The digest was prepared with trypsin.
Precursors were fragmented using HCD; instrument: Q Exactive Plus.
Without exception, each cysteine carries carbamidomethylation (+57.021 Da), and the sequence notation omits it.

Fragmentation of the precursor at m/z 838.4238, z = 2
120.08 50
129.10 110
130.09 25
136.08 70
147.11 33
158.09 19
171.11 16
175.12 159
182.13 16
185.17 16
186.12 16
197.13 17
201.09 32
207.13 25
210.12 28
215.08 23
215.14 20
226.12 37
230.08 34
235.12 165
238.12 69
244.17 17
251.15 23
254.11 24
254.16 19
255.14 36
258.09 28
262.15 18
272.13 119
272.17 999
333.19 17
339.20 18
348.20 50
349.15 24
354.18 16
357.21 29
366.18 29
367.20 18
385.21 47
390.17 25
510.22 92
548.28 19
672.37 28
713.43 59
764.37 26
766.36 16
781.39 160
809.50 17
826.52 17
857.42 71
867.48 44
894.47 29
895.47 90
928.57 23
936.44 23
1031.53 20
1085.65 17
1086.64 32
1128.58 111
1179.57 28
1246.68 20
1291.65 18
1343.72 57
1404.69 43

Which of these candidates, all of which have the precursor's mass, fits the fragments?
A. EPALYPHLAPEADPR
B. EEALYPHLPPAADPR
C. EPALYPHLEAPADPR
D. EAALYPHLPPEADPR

D = EAALYPHLPPEADPR. The matched b and y ions number 3 for A, 3 for B, 3 for C and 13 for D.

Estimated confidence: 99%
Fragment annotation: 136.08 imm. Y, 158.09 y1-NH3, 175.12 y1, 201.09 b2, 207.13 PH-CO internal, 235.12 PH internal, 251.15 HL internal, 254.11 b3-H2O, 254.16 y2-H2O, 255.14 y2-NH3, 272.13 b3, 272.17 y2, 348.20 PHL internal, 357.21 a4, 367.20 b4-H2O, 385.21 b4, 510.22 PPEAD internal, 548.28 b5, 764.37 b7-H2O, 781.39 y7, 867.48 a8, 894.47 y8, 895.47 b8, 1031.53 y9, 1128.58 y10, 1291.65 y11, 1404.69 b13